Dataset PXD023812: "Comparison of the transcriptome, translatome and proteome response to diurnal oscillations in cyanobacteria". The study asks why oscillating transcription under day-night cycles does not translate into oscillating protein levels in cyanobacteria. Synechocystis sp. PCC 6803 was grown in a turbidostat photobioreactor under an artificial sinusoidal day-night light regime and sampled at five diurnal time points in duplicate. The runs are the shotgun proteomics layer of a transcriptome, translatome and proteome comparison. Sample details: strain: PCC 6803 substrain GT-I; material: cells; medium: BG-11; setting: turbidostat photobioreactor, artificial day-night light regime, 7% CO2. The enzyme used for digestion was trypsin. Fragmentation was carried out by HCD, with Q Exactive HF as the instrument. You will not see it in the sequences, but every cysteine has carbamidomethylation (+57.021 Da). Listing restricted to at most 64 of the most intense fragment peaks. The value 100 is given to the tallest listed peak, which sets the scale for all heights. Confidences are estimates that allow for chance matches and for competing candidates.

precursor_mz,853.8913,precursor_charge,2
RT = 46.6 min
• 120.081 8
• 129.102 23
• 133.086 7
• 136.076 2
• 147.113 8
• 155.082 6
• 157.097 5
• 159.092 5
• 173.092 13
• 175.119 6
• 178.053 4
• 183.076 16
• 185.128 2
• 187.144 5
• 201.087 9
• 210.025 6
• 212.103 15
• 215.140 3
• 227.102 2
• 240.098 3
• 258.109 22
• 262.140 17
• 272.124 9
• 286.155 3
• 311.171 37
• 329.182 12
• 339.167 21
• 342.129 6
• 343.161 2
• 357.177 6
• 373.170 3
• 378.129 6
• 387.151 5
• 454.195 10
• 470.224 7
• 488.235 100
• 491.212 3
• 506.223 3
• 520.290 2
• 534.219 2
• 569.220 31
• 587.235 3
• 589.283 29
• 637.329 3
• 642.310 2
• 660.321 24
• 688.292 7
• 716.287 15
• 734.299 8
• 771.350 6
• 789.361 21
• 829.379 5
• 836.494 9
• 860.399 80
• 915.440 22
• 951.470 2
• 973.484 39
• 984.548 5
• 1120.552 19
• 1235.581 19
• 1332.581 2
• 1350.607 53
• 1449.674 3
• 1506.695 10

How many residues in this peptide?
A total of 16 residues.

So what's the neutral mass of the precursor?
Evaluating 2 × (m/z − 1.00728) gives 1705.768 Da.

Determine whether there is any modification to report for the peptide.
No modification to report.

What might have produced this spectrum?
{"EAGVDDFIAEATPEDK": "high"}

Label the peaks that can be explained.
120.081: imm. F, 129.102: y1-H2O, 147.113: y1, 157.097: int(GV), 173.092: a2, 183.076: b2-H2O, 185.128: int(IA), 201.087: b2, 227.102: int(PE), 240.098: b3-H2O, 258.109: b3, 262.140: y2, 272.124: int(GVD), 329.182: a4, 339.167: b4-H2O, 342.129: int(PED), 343.161: int(AGVD), 357.177: b4, 373.170: y3-H2O, 378.129: int(DDF), 387.151: int(GVDD), 454.195: b5-H2O, 470.224: y4-H2O, 488.235: y4, 491.212: int(DDFI), 569.220: b6-H2O, 587.235: b6, 589.283: y5, 642.310: y6-H2O, 660.321: y6, 716.287: b7-H2O, 734.299: b7, 771.350: y7-H2O, 789.361: y7, 829.379: b8-H2O, 860.399: y8, 973.484: y9, 1120.552: y10, 1235.581: y11, 1350.607: y12, 1449.674: y13, 1506.695: y14

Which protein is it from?
Potassium-transporting ATPase ATP-binding subunit (kdpB, P73867), residues 497 to 512.

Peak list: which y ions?
y1, y2, y4, y5, y6, y7, y8, y9, y10, y11, y12, y13 and y14.